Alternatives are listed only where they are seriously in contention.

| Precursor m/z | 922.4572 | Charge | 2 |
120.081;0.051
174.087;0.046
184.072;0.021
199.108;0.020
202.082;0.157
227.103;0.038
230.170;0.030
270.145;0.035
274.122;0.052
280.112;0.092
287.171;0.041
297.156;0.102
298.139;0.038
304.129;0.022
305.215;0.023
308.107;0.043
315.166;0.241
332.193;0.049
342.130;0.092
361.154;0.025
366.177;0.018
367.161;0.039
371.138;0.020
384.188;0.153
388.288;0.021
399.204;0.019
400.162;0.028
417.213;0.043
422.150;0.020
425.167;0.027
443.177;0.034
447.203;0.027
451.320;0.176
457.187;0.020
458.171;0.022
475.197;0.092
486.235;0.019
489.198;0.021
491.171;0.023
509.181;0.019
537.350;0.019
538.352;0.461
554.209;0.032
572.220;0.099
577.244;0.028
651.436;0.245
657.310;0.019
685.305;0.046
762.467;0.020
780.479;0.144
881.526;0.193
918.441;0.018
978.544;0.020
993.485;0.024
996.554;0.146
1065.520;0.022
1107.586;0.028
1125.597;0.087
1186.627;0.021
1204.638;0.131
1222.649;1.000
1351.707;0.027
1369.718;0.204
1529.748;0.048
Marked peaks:
mz,ion
1222.649,y8
538.352,y2
651.436,y3
315.166,b3
1369.718,y9
881.526,y5
451.320,y1
202.082,b2
996.554,y6
780.479,y4
1204.638,y8-H2O
297.156,b3-H2O
572.220,internal-PEDTE
280.112,internal-C[Carbamidomethyl]F-CO
342.130,internal-PED
475.197,b4
1125.597,y7
274.122,internal-LC[Carbamidomethyl]
120.081,Imm-F
1529.748,y10
174.087,a2
685.305,internal-PEDTEI
308.107,internal-C[Carbamidomethyl]F
287.171,a3
298.139,b3-NH3
227.103,internal-PE
443.177,internal-PEDT
1107.586,y7-H2O
1351.707,y9-H2O
447.203,a4
361.154,internal-SLC[Carbamidomethyl]
305.215,intact tag
458.171,b4-NH3
489.198,internal-FPED
184.072,b2-H2O
762.467,y4-H2O
199.108,internal-PE-CO
457.187,b4-H2O
978.544,y6-H2O
Possible sequences:
1. NSLC[Carbamidomethyl]FPEDTEISK[TMTpro]: 99%
Calculated monoisotopic mass: 1842.8994 Da; Mass error: +0.2 ppm; Bonds covered: 11 of 12; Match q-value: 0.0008; Protein: Rho-associated protein kinase 2 (Rock2, Q62868); Location: 311-323; Measured neutral mass: 1842.900 Da; Order taken from the database: N1-S2

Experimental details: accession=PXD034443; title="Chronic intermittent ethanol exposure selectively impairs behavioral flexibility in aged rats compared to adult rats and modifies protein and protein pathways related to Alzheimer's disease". Derived from Rattus norvegicus. The proteins had been digested by trypsin. Recorded on Q Exactive HF.